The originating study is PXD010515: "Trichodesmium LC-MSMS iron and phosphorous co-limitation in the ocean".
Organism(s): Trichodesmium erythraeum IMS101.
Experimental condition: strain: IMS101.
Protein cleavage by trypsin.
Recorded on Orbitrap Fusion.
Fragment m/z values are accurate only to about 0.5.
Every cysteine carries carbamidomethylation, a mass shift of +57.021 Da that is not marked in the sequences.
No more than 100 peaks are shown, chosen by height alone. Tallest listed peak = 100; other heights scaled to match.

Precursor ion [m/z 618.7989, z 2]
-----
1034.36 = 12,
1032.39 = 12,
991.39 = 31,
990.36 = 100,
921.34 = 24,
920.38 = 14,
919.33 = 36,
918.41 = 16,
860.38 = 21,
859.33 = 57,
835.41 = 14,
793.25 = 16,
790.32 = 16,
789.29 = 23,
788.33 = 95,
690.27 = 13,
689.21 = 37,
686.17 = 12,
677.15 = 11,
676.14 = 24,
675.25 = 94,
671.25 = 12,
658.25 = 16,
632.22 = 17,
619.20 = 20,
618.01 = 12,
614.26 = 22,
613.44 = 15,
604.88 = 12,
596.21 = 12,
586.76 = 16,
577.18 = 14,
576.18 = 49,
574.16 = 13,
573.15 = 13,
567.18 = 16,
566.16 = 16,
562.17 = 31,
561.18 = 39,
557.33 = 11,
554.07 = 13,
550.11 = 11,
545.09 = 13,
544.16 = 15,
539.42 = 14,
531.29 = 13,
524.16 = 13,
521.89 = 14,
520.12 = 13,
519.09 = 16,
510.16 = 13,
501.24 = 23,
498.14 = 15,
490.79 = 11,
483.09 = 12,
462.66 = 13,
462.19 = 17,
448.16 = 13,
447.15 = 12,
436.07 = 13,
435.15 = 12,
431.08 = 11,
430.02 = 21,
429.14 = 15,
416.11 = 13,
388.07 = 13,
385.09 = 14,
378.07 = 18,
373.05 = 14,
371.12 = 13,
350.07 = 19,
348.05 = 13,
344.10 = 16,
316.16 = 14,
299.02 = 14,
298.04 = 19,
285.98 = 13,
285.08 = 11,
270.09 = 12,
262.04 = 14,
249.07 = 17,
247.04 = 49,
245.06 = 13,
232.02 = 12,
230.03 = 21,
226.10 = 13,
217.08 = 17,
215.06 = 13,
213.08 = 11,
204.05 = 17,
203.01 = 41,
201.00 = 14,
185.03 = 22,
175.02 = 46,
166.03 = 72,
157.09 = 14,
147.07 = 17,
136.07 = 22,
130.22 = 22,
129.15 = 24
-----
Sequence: VM(+15.99)MAINPSAMR
ID confidence: 0.99
Competing matches: -
PTMs: oxidation on M2
Calculated mass: 1235.5825 Da
Share of listed intensity explained: 30%
Bonds covered: 6 of 10
Organism: Trichodesmium erythraeum
Neutral mass: 1235.583 Da
Ion assignments:
175.02 → y1
247.04 → b2
350.07 → a3
378.07 → b3
447.15 → y4-NH3
544.16 → b5-H2O or y5-NH3
561.18 → y5
658.25 → b6-H2O or y6-NH3
675.25 → y6
788.33 → y7
789.29 → y7 isotope
859.33 → y8
990.36 → y9
991.39 → y9 isotope